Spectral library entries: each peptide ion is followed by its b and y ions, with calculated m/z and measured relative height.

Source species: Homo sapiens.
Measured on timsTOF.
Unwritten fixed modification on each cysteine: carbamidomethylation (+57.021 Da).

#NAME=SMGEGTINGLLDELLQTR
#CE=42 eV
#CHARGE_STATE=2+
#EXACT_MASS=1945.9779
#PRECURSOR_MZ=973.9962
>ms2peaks
#1 (676.2971; 100) (b7)
#2 (517.3093; 91) (y4)
#3 (404.2252; 87) (y3)
#4 (1271.6954; 83) (y11)
#5 (276.1666; 74) (y2)
#6 (405.1439; 56) (b4)
#7 (462.1653; 47) (b5)
#8 (874.4629; 44) (y7)
#9 (987.5469; 44) (y8)
#10 (1100.6310; 44) (y9)
#11 (960.4455; 40) (b10)
#12 (759.4359; 38) (y6)
#13 (563.2130; 36) (b6)
#14 (790.3400; 36) (b8)
#15 (847.3615; 26) (b9)
#16 (630.3933; 24) (y5)
#17 (1188.5565; 23) (b12)
#18 (1157.6525; 22) (y10)
#19 (1073.5295; 20) (b11)
#20 (1317.5991; 15) (b13)
END

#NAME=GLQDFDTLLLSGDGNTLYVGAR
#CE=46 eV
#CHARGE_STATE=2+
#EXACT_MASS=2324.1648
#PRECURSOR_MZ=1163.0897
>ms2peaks
#1 (303.1775; 100) (y3)
#2 (565.3093; 94) (y5)
#3 (1260.6471; 85) (b12)
#4 (676.2937; 84) (b6)
#5 (1065.5323; 80) (y10)
#6 (561.2667; 75) (b5)
#7 (1209.5858; 69) (y12)
#8 (950.5054; 60) (y9)
#9 (1122.5538; 59) (y11)
#10 (777.3414; 57) (b7)
#11 (1546.7384; 57) (b15)
#12 (402.2459; 49) (y4)
#13 (1322.6699; 49) (y13)
#14 (890.4254; 48) (b8)
#15 (1116.5935; 48) (b10)
#16 (893.4839; 47) (y8)
#17 (1375.6740; 47) (b13)
#18 (678.3933; 42) (y6)
#19 (1203.6256; 40) (b11)
#20 (1003.5095; 36) (b9)
#21 (1435.7540; 33) (y14)
END

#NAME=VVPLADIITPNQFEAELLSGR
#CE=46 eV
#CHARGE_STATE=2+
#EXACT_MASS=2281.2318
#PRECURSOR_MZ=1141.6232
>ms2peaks
#1 (922.5608; 100) (b9)
#2 (821.5131; 86) (b8)
#3 (708.4291; 63) (b7)
#4 (432.2565; 49) (y4)
#5 (1461.7333; 33) (y13)
#6 (232.1404; 30) (y2)
#7 (1360.6855; 28) (y12)
#8 (480.3181; 23) (b5)
#9 (745.4203; 22) (y7)
#10 (296.1969; 20) (b3)
#11 (1021.5313; 20) (y9)
#12 (409.2809; 14) (b4)
#13 (1574.8173; 14) (y14)
#14 (874.4629; 12) (y8)
#15 (595.3450; 12) (b6)
#16 (674.3832; 11) (y6)
#17 (1408.7834; 11) (b13)
#18 (1149.5898; 11) (y10)
#19 (1687.9014; 11) (y15)
#20 (1261.7151; 10) (b12)
#21 (545.3406; 9) (y5)
#22 (319.1725; 8) (y3)
END

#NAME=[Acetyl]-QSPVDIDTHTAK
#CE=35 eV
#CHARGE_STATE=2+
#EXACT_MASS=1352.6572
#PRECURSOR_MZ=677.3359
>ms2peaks
#1 (900.4421; 100) (y8)
#2 (557.3042; 74) (y5)
#3 (1096.5634; 61) (y10)
#4 (258.1085; 55) (b2)
#5 (785.4152; 46) (y7)
#6 (319.1976; 46) (y3)
#7 (682.3406; 41) (b6)
#8 (355.1612; 37) (b3)
#9 (569.2566; 35) (b5)
#10 (456.2565; 33) (y4)
#11 (1035.4741; 31) (b9)
#12 (672.3311; 30) (y6)
#13 (898.4153; 29) (b8)
#14 (999.5106; 27) (y9)
#15 (797.3676; 26) (b7)
#16 (1183.5953; 21) (y11)
END

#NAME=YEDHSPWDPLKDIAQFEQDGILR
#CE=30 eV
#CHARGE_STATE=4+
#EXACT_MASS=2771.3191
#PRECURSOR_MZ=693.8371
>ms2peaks
#1 (288.2030; 100) (y2)
#2 (489.2562; 83) (y8^2)
#3 (415.7220; 83) (y7^2)
#4 (458.3085; 63) (y4)
#5 (834.3887; 61) (b14^2)
#6 (1036.4734; 58) (b17^2)
#7 (458.1852; 57) (b7^2)
#8 (898.4179; 54) (b15^2)
#9 (701.3940; 52) (y6)
#10 (351.2007; 50) (y6^2)
#11 (1030.3901; 47) (b8)
#12 (977.5051; 40) (y8)
#13 (1240.5270; 39) (b10)
#14 (573.3355; 32) (y5)
#15 (830.4366; 31) (y7)
#16 (915.3632; 29) (b7)
#17 (729.2839; 26) (b6)
#18 (1105.5636; 24) (y9)
#19 (632.2311; 23) (b5)
END

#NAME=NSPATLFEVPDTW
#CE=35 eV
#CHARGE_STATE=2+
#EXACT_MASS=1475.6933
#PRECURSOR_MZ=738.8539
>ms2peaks
#1 (518.2245; 100) (y4)
#2 (617.2930; 15) (y5)
#3 (959.4833; 14) (b9)
#4 (306.1448; 13) (y2)
#5 (860.4149; 11) (b8)
#6 (746.3356; 10) (y6)
#7 (370.1721; 10) (b4)
#8 (731.3723; 10) (b7)
#9 (584.3038; 9) (b6)
#10 (421.1718; 9) (y3)
#11 (205.0972; 7) (y1)
#12 (1272.6107; 6) (b12)
#13 (299.1350; 5) (b3)
#14 (471.2198; 5) (b5)
#15 (1006.4880; 5) (y8)
#16 (893.4039; 3) (y7)
#17 (1275.6256; 3) (y11)
#18 (1171.5630; 3) (b11)
END

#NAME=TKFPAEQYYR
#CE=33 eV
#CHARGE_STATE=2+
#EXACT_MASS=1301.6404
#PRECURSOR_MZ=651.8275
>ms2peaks
#1 (926.4366; 100) (y7)
#2 (338.1823; 49) (y2)
#3 (377.2183; 41) (b3)
#4 (230.1499; 35) (b2)
#5 (501.2456; 32) (y3)
#6 (1073.5051; 32) (y8)
#7 (758.3468; 15) (y5)
#8 (829.3839; 14) (y6)
#9 (629.3042; 10) (y4)
#10 (674.3508; 10) (b6)
END

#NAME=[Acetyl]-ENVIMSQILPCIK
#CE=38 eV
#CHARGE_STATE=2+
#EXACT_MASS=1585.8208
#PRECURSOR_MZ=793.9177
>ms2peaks
#1 (385.1718; 100) (b3)
#2 (517.2803; 87) (y4)
#3 (286.1034; 32) (b2)
#4 (716.3284; 28) (b6)
#5 (958.5390; 27) (y8)
#6 (630.3643; 26) (y5)
#7 (871.5070; 21) (y7)
#8 (498.2558; 20) (b4)
#9 (1089.5795; 19) (y9)
#10 (1070.5551; 17) (b9)
#11 (1202.6636; 16) (y10)
#12 (629.2963; 16) (b5)
#13 (743.4484; 13) (y6)
#14 (844.3869; 13) (b7)
#15 (420.2275; 10) (y3)
#16 (1301.7319; 8) (y11)
#17 (260.1969; 6) (y2)
#18 (957.4710; 5) (b8)
END

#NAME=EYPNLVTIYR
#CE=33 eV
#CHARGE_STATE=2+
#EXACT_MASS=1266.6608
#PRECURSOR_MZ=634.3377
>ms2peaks
#1 (552.3140; 100) (y4)
#2 (878.5094; 89) (y7)
#3 (764.4665; 73) (y6)
#4 (651.3824; 46) (y5)
#5 (975.5622; 29) (y8)
END

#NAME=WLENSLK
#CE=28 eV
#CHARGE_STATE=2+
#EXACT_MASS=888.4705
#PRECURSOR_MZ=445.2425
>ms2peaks
#1 (703.3985; 100) (y6)
#2 (590.3144; 66) (y5)
#3 (347.2289; 57) (y3)
#4 (743.3723; 53) (b6)
#5 (429.2133; 40) (b3)
#6 (260.1969; 37) (y2)
#7 (461.2718; 25) (y4)
END

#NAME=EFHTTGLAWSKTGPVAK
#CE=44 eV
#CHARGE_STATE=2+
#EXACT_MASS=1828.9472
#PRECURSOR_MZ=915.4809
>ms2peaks
#1 (414.1772; 100) (b3)
#2 (673.2940; 78) (b6)
#3 (515.2249; 57) (b4)
#4 (973.5466; 54) (y9)
#5 (786.3781; 50) (b7)
#6 (700.4352; 40) (y7)
#7 (787.4672; 37) (y8)
#8 (1214.6892; 28) (y12)
#9 (572.3402; 26) (y6)
END

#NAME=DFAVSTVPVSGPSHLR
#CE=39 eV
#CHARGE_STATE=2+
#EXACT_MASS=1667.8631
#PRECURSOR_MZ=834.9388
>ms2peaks
#1 (949.5214; 100) (y9)
#2 (520.2402; 95) (b5)
#3 (263.1026; 83) (b2)
#4 (621.2878; 69) (b6)
#5 (916.4775; 60) (b9)
#6 (334.1397; 57) (b3)
#7 (433.2082; 50) (b4)
#8 (753.4002; 48) (y7)
#9 (720.3563; 48) (b7)
#10 (1236.6696; 42) (y12)
#11 (666.3682; 39) (y6)
#12 (1149.6375; 24) (y11)
#13 (1048.5898; 22) (y10)
#14 (1335.7379; 19) (y13)
END

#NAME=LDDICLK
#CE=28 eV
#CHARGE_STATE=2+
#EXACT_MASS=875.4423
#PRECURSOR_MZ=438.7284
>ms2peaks
#1 (763.3655; 100) (y6)
#2 (420.2275; 65) (y3)
#3 (344.1452; 59) (b3)
#4 (648.3385; 59) (y5)
#5 (533.3116; 55) (y4)
#6 (260.1969; 54) (y2)
#7 (617.2599; 47) (b5)
#8 (457.2293; 46) (b4)
#9 (730.3440; 23) (b6)
END